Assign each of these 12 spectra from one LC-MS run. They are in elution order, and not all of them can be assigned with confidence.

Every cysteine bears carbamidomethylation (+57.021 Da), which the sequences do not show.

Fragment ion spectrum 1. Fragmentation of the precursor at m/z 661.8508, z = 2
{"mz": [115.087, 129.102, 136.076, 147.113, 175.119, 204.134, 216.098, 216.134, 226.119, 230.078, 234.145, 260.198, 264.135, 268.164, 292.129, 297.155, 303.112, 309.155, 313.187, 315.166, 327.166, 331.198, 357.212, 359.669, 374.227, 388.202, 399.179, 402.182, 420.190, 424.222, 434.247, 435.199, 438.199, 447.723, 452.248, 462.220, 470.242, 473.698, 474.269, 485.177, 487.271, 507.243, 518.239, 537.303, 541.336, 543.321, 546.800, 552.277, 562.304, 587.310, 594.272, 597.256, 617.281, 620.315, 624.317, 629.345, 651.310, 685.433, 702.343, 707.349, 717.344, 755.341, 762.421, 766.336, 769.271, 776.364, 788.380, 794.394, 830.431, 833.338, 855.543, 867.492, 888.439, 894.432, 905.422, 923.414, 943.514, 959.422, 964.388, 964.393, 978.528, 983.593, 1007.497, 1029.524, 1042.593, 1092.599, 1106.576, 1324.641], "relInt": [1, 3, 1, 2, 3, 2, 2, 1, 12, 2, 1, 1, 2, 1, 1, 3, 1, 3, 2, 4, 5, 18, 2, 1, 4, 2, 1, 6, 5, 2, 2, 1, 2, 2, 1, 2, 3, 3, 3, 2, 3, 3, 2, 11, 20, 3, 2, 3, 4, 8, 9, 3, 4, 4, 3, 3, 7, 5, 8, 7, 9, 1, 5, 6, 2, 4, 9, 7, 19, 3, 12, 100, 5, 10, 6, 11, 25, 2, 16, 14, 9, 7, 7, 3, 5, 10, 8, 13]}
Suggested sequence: [+42.0106]-STPQPTQPLPSK - 0.99
Modified residues: acetylation on the N-terminus | Calculated monoisotopic mass: 1321.6878 Da | Organism: Chlamydomonas reinhardtii
Peak labels:
  867.492 y8
  541.336 y5
  331.198 y3
  537.303 int(PTQPL)
  1092.599 y10
  978.528 y9-NH3
  327.166 int(TPQ)
  309.155 int(TPQ-H2O)
  129.102 y1-H2O
  552.277 int(PQPTQ)
  546.800 y10++
  434.247 y8++
  313.187 y3-H2O
  438.199 b4-H2O
  147.113 y1
  234.145 y2
  216.134 y2-H2O

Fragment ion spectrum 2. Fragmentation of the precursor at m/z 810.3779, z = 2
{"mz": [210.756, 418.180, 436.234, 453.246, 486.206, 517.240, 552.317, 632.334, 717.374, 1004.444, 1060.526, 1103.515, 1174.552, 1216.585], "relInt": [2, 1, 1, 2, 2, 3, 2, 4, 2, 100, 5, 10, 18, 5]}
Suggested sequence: VGAAM[+15.9949]AVPCDITNER - 0.90
Modified residues: oxidation on M5 | Calculated monoisotopic mass: 1618.7443 Da | Organism: Chlamydomonas reinhardtii
Peak labels:
  1004.444 y8
  1174.552 y10
  1103.515 y9
  632.334 y5
  517.240 b6
  453.246 b6-CH4SO

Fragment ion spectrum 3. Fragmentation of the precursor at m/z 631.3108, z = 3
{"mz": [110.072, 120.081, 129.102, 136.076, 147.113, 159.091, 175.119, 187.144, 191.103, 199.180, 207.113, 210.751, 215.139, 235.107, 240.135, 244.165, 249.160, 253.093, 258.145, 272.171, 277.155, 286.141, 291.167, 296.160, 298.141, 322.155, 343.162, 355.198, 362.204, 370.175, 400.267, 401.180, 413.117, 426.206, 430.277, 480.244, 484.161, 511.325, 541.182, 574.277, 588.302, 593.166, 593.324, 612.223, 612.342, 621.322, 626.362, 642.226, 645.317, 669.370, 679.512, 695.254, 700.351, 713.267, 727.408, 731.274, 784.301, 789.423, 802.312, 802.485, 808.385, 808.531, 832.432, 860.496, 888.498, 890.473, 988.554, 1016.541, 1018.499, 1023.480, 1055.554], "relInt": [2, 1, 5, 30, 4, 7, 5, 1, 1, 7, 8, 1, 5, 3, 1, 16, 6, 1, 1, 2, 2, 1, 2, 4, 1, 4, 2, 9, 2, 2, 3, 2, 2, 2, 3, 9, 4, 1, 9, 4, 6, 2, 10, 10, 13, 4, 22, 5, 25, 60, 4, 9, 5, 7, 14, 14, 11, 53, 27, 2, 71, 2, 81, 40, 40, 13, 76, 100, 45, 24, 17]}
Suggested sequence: YLSESAADGRDPAEALAR - 0.90
Modified residues: none | Calculated monoisotopic mass: 1890.9072 Da | Organism: Chlamydomonas reinhardtii
Peak labels:
  808.385 y16++
  136.076 Y immonium
  1055.554 y10
  727.408 y7
  612.342 y6-H2O
  355.198 y7-H2O++
  249.160 a2
  700.351 y14++
  175.119 y1
  621.322 y12++
  430.277 y4
  277.155 b2
Probable co-eluting peptide: IIEVYGPEASGK [z=2] - y1 147.113, y3 291.167, y4 362.204, y6 588.302, y7 645.317

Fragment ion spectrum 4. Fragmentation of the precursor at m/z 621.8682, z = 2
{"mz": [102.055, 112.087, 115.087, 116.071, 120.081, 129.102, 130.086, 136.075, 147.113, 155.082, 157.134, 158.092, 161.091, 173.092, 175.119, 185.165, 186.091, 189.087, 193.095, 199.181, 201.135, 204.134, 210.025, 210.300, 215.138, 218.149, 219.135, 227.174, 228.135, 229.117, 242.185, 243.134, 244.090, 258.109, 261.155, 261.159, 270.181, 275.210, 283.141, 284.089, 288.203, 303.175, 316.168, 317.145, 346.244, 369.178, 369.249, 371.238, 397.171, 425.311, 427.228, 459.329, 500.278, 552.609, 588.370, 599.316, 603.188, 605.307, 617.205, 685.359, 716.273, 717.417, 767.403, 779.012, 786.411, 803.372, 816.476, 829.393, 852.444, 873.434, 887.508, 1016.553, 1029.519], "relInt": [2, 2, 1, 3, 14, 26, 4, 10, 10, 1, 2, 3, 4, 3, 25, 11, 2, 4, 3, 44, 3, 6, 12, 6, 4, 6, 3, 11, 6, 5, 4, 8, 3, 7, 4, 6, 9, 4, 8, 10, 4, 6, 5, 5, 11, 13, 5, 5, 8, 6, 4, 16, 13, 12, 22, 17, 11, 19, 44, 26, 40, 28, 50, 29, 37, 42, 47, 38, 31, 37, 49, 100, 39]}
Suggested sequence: LIEAVEELKAK - 0.99
Modified residues: none | Calculated monoisotopic mass: 1241.7231 Da
Peak labels:
  1016.553 y9
  887.508 y8
  816.476 y7
  199.181 a2
  717.417 y6
  129.102 y1-H2O
  588.370 y5
  459.329 y4
  500.278 y9-NH3++
  227.174 b2
  346.244 y3
  147.113 y1
  218.149 y2
  130.086 y1-NH3
  102.055 E immonium

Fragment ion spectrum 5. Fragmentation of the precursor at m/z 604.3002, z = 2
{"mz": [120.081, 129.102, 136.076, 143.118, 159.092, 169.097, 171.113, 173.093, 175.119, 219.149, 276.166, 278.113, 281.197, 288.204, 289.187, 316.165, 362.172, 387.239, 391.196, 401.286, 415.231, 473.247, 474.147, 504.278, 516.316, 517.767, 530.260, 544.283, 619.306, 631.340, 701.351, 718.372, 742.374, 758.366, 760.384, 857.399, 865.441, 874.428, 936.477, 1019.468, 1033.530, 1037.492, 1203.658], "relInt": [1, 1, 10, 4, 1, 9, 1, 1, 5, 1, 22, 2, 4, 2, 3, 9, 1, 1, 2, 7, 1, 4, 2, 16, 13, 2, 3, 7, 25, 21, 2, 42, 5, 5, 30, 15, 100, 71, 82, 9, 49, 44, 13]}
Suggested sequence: GLYNEDDILR - 0.99
Modified residues: none | Calculated monoisotopic mass: 1206.5881 Da | Organism: Chlamydomonas reinhardtii
Peak labels:
  874.428 y7
  1037.492 y8
  760.384 y6
  631.340 y5
  857.399 y7-NH3
  516.316 y4
  136.076 Y immonium
  316.165 b3-H2O
  401.286 y3
  175.119 y1
  742.374 y6-H2O
  143.118 a2
  474.147 int(NEDD)
  288.204 y2
  171.113 b2
Probable co-eluting peptide: TAPAFVDLDTR [z=2] - b2 173.093, y2 276.166, y3 391.196, y4 504.278, y5 619.306, y6 718.372, y7 865.441, y8 936.477, y9 1033.530

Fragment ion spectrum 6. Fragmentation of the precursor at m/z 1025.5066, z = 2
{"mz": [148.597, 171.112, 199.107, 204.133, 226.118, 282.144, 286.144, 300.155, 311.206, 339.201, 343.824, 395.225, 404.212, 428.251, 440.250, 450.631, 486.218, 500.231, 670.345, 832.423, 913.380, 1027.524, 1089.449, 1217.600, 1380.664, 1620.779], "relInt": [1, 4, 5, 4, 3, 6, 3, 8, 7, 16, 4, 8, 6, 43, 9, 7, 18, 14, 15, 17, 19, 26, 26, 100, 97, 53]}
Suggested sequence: TPTLQEYGTNLTQQAAEGK - 0.90
Modified residues: none | Calculated monoisotopic mass: 2049.0015 Da | Organism: Chlamydomonas reinhardtii
Peak labels:
  1217.600 y12
  1380.664 y13
  1620.779 y15-NH3
  832.423 y8
  670.345 b6
  440.250 int(PTLQ)
  395.225 b4-H2O
  300.155 b3
  282.144 b3-H2O
  404.212 y4
  199.107 b2
  204.133 y2
  171.112 a2

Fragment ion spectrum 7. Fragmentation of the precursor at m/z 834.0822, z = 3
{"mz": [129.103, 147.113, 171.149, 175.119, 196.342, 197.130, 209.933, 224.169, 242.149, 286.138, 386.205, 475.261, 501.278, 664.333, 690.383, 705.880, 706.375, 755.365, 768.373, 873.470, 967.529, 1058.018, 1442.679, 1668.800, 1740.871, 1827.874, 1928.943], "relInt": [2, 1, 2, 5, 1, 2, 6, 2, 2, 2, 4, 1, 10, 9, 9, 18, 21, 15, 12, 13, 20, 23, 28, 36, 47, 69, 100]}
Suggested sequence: LGSGAWTSGGTDSPAPARPSFPLDR - 0.90
Modified residues: none | Calculated monoisotopic mass: 2499.2142 Da | Organism: Chlamydomonas reinhardtii
Peak labels:
  1928.943 y19
  1827.874 y18
  1740.871 y17
  1442.679 b16
  1058.018 y20++
  705.880 y13++
  175.119 y1
  386.205 b5

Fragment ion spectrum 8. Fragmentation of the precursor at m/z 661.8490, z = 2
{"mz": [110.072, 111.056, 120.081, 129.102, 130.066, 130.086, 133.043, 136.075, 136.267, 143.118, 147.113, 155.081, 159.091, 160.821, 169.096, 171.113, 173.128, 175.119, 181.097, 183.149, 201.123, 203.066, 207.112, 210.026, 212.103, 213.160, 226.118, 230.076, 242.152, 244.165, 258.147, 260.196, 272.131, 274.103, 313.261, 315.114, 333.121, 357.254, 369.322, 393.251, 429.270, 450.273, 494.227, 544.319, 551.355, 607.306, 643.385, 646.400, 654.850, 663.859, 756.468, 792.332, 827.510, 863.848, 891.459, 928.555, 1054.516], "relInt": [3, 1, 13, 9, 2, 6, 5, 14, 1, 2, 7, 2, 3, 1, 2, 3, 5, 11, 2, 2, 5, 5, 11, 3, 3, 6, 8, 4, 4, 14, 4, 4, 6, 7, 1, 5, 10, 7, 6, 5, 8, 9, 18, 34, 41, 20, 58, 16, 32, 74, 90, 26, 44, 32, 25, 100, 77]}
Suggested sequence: AYCTALVAALNR - 0.99
Modified residues: only the fixed ones | Calculated monoisotopic mass: 1321.6813 Da | Organism: Chlamydomonas reinhardtii
Peak labels:
  928.555 y9
  756.468 y7
  643.385 y6
  827.510 y8
  544.319 y5
  136.075 Y immonium
  207.112 a2
  175.119 y1
  333.121 int(CTA)
  272.131 y2-NH3
  213.160 int(LV)
  315.114 int(CTA-H2O)
  133.043 C(cam) immonium
  171.113 int(VA)
  143.118 int(VA-CO)

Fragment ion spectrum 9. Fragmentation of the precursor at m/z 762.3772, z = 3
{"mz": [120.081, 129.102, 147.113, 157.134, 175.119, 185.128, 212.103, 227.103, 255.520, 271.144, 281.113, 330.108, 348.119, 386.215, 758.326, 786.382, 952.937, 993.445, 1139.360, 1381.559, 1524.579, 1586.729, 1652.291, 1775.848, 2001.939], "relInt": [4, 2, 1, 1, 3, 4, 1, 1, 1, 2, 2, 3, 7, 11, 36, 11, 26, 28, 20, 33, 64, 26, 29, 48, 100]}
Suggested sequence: IAVPEGFSYELYNRNDIER - 0.90
Modified residues: none | Calculated monoisotopic mass: 2284.1124 Da | Organism: Chlamydomonas reinhardtii
Peak labels:
  2001.939 y16
  1775.848 y14
  952.937 y15++
  786.382 y12++
  185.128 b2
  120.081 F immonium
  175.119 y1
  227.103 int(PE)
  157.134 a2

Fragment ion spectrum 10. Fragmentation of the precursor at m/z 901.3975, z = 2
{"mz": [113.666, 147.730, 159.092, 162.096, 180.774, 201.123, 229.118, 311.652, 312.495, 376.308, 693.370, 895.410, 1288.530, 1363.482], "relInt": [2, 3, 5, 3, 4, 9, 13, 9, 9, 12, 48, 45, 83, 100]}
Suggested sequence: EVVWYDDSDFLEER - 0.90
Modified residues: none | Calculated monoisotopic mass: 1800.7843 Da | Organism: Chlamydomonas reinhardtii
Peak labels:
  1288.530 y10
  693.370 y5
  895.410 y7
  229.118 b2
  201.123 a2
  159.092 W immonium

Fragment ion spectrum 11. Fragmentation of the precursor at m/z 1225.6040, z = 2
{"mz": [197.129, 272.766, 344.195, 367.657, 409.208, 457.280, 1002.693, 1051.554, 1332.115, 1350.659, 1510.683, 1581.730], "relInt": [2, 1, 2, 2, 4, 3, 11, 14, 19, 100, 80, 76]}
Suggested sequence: ISPDPVFLACPSDSTGGIYAINR - 0.60
Peak labels:
  1350.659 y13
  1510.683 y14
  1581.730 y15
  1051.554 y10
  409.208 int(PDPV)
  457.280 int(PVFL)
  344.195 int(PVF)
  197.129 int(PV)

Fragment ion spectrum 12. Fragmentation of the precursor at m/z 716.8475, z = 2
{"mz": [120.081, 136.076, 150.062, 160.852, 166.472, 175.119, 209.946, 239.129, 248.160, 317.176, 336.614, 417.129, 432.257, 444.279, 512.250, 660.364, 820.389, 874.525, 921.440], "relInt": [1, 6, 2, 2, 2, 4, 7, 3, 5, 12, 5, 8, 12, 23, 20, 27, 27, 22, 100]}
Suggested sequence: [-17.0265]-QTLWTCLDSGLR - 0.90
Modified residues: cyclisation to pyroglutamate on the N-terminus | Calculated monoisotopic mass: 1431.6816 Da | Organism: Chlamydomonas reinhardtii
Peak labels:
  921.440 y8
  660.364 y6
  820.389 y7
  512.250 b4
  432.257 y4
  175.119 y1

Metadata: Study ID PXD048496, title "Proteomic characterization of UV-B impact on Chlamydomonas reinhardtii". The sample was obtained from Chlamydomonas reinhardtii. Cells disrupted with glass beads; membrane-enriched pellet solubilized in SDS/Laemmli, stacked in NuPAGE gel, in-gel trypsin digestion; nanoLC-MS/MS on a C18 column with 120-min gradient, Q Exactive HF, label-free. Sample details: material: cells, membrane-enriched pellet; treatment: control (UV-B blocked); time: 16 h; medium: High Salt Medium. Enzyme used for proteolysis: trypsin. Acquired on Q Exactive HF.